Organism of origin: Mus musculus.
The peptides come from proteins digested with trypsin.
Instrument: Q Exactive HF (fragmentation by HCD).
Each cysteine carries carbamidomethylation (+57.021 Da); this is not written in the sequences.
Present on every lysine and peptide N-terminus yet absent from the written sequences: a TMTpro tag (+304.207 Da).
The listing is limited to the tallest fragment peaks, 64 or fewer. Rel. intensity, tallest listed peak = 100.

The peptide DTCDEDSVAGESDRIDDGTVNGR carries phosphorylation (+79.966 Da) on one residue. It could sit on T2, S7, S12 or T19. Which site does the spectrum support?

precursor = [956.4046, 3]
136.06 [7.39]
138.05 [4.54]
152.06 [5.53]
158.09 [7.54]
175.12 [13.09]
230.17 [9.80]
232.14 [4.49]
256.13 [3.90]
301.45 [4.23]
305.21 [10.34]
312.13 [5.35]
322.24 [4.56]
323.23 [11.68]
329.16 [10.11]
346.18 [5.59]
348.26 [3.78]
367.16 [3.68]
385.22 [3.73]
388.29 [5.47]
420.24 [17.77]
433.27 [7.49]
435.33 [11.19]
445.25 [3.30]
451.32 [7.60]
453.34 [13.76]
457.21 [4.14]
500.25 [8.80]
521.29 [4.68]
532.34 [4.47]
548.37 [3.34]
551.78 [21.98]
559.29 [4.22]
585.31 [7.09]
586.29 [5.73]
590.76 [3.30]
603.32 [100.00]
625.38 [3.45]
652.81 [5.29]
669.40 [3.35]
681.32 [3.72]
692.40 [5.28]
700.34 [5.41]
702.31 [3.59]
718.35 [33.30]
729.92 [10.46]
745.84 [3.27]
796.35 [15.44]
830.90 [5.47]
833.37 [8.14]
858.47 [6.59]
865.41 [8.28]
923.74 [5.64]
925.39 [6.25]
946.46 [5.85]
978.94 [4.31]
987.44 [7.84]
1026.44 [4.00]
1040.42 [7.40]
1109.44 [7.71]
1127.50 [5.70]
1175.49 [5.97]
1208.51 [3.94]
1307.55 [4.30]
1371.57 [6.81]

DTCDEDS[Phospho]VAGESDRIDDGTVNGR, modified at S7. Modification at S7 explains b(4) at 796.35, b(5) at 925.39 and b(6) at 1040.42; modification at T2 does not. The evidence from y(12)++ at 652.81, y(14)++ at 745.84 and y(16)++ at 830.90 fits S7 and not S12. For y(10)++ at 551.78, y(6) at 603.32 and y(7) at 718.35, S7 gives a match and placement on T19 gives none.

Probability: 0.99
Fragment assignments: y(1)-NH3 = 158.09; y(1) = 175.12; y(2) = 232.14; intact tag = 305.21; y(3)-NH3 = 329.16; y(3) = 346.18; internal DRI = 385.22; b(1) = 420.24; y(4) = 445.25; internal DRID = 500.25; b(2) = 521.29; y(10)++ = 551.78; y(6)-H2O = 585.31; y(6)-NH3 = 586.29; y(6) = 603.32; y(12)++ = 652.81; b(3) = 681.32; y(7)-H2O = 700.34; y(7) = 718.35; y(14)++ = 745.84; b(4) = 796.35; y(16)++ = 830.90; y(8) = 833.37; y(17)-H3PO4++ = 865.41; p-H3PO4+++ = 923.74; b(5) = 925.39; y(9) = 946.46; y(19)-H3PO4++ = 987.44; b(16)-H3PO4++ = 1026.44; b(6) = 1040.42; b(7)-H3PO4 = 1109.44; y(22)-H3PO4++ = 1175.49; b(8)-H3PO4 = 1208.51